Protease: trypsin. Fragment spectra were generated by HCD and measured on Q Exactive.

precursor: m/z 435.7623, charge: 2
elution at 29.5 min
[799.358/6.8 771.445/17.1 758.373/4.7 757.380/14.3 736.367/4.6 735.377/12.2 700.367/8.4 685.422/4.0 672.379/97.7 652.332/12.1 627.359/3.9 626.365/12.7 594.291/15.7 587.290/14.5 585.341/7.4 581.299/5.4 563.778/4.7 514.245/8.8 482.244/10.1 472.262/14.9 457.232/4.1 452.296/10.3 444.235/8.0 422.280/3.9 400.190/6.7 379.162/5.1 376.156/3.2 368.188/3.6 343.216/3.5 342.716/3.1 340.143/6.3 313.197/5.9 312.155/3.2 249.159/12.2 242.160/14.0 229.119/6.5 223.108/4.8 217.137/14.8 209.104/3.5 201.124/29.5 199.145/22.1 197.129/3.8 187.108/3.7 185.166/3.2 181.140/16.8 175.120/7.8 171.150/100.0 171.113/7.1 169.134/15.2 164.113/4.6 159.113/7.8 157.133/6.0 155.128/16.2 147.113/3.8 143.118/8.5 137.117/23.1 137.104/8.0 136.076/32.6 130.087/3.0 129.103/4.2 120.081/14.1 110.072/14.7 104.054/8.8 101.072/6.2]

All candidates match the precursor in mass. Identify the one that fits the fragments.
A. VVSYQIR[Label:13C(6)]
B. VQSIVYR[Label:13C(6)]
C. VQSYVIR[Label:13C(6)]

Result: A, VVSYQIR[Label:13C(6)]. Compare the matched b and y ions: 6 for A, 2 for B and 2 for C.

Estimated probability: 0.99
Peak annotations: {"171.150": "a2", "672.379": "y5", "136.076": "immonium Y", "199.145": "b2", "771.445": "y6", "181.140": "y1", "585.341": "y4", "101.072": "immonium Q", "379.162": "internal SYQ", "164.113": "y1-NH3", "422.280": "y3"}